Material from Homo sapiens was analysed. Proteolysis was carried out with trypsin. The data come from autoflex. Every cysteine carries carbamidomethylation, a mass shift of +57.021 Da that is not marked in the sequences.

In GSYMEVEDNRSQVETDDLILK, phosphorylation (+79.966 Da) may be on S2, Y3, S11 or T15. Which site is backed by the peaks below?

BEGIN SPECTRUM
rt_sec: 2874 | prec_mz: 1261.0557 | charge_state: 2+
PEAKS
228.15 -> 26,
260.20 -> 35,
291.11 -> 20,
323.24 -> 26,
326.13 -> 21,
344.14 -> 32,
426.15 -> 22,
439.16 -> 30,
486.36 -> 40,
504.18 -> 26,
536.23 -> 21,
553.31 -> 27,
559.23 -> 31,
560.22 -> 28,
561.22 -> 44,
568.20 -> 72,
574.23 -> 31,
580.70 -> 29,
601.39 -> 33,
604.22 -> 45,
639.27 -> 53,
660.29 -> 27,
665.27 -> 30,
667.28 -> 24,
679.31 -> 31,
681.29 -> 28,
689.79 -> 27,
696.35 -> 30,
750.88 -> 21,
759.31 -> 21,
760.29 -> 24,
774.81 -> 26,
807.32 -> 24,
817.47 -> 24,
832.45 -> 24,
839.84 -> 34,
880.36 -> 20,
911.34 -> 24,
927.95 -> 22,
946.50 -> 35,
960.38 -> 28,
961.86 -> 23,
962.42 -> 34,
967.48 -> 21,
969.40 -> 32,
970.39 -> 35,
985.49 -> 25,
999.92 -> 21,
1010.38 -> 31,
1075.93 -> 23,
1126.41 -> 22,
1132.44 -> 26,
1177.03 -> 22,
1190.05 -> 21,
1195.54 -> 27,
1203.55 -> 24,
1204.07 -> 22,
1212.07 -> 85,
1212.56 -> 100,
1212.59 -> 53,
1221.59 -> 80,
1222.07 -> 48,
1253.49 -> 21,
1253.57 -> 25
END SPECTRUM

y7 at 817.47 and y8 at 946.50 can be explained by S11 but not by T15. Compatible with b4 at 439.16, b5 at 568.20 and b8 at 911.34: S11. Not compatible: Y3. On the basis of b4 at 439.16, b5 at 568.20 and b8 at 911.34, the site that fits is S11, not S2. The site is S11, and the peptide is written GSYMEVEDNRS[Phospho]QVETDDLILK.

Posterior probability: 0.99
Annotated peaks:
260.20 y2 +LK
486.36 y4 +LI
601.39 y5 +D
817.47 y7 +TD
946.50 y8 +E
439.16 b4
568.20 b5 +E
667.28 b6 +V
911.34 b8 +ED
689.79 b12-H3PO4^2
969.40 b17-H3PO4^2
1212.07 precursor-H3PO4^2
326.13 VED-H2O internal
344.14 VED internal